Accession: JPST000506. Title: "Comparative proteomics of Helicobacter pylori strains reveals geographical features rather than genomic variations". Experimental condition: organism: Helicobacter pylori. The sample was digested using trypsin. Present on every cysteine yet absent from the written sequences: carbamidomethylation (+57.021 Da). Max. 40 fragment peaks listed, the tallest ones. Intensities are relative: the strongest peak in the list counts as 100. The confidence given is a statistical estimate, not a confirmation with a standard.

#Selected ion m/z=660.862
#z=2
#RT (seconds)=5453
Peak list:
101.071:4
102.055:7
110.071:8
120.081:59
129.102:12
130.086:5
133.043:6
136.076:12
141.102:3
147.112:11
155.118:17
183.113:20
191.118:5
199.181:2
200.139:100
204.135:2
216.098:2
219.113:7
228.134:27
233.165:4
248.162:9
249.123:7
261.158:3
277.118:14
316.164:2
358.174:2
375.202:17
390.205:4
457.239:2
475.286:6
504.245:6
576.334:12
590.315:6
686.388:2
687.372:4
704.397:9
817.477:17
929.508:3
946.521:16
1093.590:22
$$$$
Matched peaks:
y1 147.112
y2 248.162
y4 475.286
y5 576.334
y6 704.397
y7 817.477
y8 946.521
y9 1093.590
b2 228.134
b3 375.202
b4 504.245
y1-H2O 129.102
y1-NH3 130.086
y6-H2O 686.388
y6-NH3 687.372
b3-NH3 358.174
a2 200.139
int. TN 216.098
int. LF-CO 233.165
int. FE-CO 249.123
int. LF 261.158
int. FE 277.118
int. LFE 390.205
int. IQTN 457.239
imm. Q 101.071
imm. E 102.055
imm. F 120.081
Suggested sequence: NLFEIQTNITK (prob. 99%)
Modifications: none
Chemical formula: C59H97N15O19
Backbone bonds with an ion: 8 of 10
Precursor neutral mass: 1319.709 Da